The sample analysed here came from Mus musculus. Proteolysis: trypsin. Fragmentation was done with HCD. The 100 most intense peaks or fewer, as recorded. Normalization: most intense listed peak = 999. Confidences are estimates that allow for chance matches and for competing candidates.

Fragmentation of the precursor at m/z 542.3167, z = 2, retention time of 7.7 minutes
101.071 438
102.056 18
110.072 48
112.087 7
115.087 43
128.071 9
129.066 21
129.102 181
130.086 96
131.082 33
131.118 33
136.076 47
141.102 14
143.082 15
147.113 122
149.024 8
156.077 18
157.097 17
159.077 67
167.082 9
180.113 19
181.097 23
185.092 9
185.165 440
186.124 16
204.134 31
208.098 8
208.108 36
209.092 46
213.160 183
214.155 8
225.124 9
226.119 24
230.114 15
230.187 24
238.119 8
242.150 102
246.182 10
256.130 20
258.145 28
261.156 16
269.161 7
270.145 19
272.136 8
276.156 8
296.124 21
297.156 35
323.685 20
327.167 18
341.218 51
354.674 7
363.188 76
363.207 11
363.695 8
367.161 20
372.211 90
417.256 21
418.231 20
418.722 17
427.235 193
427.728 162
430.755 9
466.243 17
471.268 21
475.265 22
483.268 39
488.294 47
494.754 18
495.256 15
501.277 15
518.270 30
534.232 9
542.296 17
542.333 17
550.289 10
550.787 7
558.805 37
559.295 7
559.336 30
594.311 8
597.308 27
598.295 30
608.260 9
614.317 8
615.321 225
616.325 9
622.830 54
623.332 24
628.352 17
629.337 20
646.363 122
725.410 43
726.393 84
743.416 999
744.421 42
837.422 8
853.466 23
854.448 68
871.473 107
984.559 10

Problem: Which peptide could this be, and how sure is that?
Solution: VLQPSAARNK
Reliability: 99%

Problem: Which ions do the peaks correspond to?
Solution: 147.113 -> y1, 261.156 -> y2, 417.256 -> y3, 488.294 -> y4, 559.336 -> y5, 646.363 -> y6, 323.685 -> y6^2+, 743.416 -> y7, 372.211 -> y7^2+, 871.473 -> y8, 984.559 -> y9, 213.160 -> b2, 341.218 -> b3, 129.102 -> y1-18, 130.086 -> y1-17, 471.268 -> y4-17, 628.352 -> y6-18, 629.337 -> y6-17, 725.410 -> y7-18, 726.393 -> y7-17, 363.207 -> y7-18^2+, 363.695 -> y7-17^2+, 853.466 -> y8-18, 854.448 -> y8-17, 427.235 -> y8-18^2+, 427.728 -> y8-17^2+, 185.165 -> a2, 115.087 -> int(AA-28), 131.082 -> int(SA-28), 143.082 -> int(AA), 157.097 -> int(PS-28), 159.077 -> int(SA), 167.082 -> int(PS-18), 185.092 -> int(PS), 214.155 -> int(LQ-28), 226.119 -> int(QP), 230.114 -> int(SAA), 238.119 -> int(PSA-18), 242.150 -> int(LQ), 256.130 -> int(PSA), 327.167 -> int(PSAA), 483.268 -> int(PSAAR), 597.308 -> int(PSAARN), 101.071 -> imm. Q, 112.087 -> imm. R-17, 744.421 -> y7 isotope

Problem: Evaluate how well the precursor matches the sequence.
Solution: Calculated m/z 542.3171 implies an error of -0.7 ppm.

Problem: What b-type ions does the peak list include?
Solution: b2 and b3.